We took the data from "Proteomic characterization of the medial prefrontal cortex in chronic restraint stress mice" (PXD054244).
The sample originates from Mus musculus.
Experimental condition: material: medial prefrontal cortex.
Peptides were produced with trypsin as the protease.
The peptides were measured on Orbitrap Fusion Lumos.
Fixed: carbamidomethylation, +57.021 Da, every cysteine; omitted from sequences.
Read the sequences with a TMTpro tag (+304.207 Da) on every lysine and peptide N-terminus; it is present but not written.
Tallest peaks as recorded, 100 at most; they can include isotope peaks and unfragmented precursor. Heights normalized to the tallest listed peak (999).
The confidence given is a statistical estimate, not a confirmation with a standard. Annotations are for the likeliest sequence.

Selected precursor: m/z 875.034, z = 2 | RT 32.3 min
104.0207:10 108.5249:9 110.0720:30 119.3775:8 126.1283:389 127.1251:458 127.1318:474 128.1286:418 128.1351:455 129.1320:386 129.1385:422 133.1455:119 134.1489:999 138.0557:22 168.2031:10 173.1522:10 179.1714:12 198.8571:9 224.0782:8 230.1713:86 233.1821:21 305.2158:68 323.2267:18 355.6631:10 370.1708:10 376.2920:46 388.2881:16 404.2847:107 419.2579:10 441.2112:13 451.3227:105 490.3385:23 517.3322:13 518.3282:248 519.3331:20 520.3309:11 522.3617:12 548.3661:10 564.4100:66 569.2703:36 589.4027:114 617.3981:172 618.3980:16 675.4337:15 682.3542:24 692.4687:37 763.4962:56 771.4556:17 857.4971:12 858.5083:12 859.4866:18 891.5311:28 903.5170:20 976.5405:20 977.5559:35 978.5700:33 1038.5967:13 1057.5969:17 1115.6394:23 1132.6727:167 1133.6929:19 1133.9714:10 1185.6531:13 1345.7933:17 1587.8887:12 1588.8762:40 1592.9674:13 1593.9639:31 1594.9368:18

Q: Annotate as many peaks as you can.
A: 134.15 = reporter ion; 127.13 = reporter ion; 127.13 = reporter ion; 128.14 = reporter ion; 129.14 = reporter ion; 128.13 = reporter ion; 126.13 = reporter ion; 129.13 = reporter ion; 518.33 = b2; 617.40 = b3; 1132.67 = y8; 133.15 = reporter ion; 589.40 = a3; 404.28 = b1; 451.32 = y1; 305.22 = cleaved tag; 564.41 = y2; 763.50 = y4; 376.29 = a1; 692.47 = y3; 569.27 = PGSQAQ internal; 1115.64 = y8-NH3; 490.34 = a2; 519.33 = b2+i; 1057.60 = b8; 1345.79 = y10; 618.40 = b3+i; 675.43 = y3-NH3; 1185.65 = b9; 441.21 = PGSQA internal; 858.51 = b6

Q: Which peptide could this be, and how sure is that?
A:
#1 VNVPGSQAQLK - 99%

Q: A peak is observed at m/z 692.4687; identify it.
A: The ion at m/z 692.4687 is y3, corresponding to the last 3 residues (QLK), charge 1+.

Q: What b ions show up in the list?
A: b1, b2, b3, b6, b8 and b9.

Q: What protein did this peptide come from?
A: Nucleobindin-1 (Nucb1, Q02819), residues 218 to 228.

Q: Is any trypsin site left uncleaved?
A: None present.